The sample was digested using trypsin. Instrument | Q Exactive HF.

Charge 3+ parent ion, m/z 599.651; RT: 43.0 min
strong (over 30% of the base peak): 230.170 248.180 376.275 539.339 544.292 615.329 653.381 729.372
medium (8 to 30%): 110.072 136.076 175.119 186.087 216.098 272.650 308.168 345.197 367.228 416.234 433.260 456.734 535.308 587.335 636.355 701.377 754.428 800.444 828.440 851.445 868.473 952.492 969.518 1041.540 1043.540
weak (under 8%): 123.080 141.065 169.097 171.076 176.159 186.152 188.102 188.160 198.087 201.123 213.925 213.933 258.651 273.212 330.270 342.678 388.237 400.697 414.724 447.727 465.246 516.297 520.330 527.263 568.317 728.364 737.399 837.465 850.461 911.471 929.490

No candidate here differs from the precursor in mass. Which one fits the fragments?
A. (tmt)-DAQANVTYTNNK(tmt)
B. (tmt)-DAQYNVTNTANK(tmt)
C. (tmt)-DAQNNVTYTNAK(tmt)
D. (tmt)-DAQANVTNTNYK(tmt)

Best fit: D
How many b and y ions does each candidate match? 10 for A, 4 for B, 4 for C and 14 for D.

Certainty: secure
Fragment assignments: 376.275: y1, 539.339: y2, 653.381: y3, 754.428: y4, 868.473: y5, 969.518: y6, 345.197: b1, 416.234: b2, 544.292: b3, 615.329: b4, 729.372: b5, 828.440: b6, 929.490: b7, 1043.540: b8, 636.355: y3-NH3, 737.399: y4-NH3, 850.461: y5-H2O, 851.445: y5-NH3, 952.492: y6-NH3, 527.263: b3-NH3, 911.471: b7-H2O, 388.237: a2, 516.297: a3, 587.335: a4, 701.377: a5, 800.444: a6, 186.087: internal-AN, 188.102: internal-TN-CO, 198.087: internal-TN-H2O, 201.123: internal-VT, 216.098: internal-TN, 136.076: immonium Y, 230.170: cleaved tag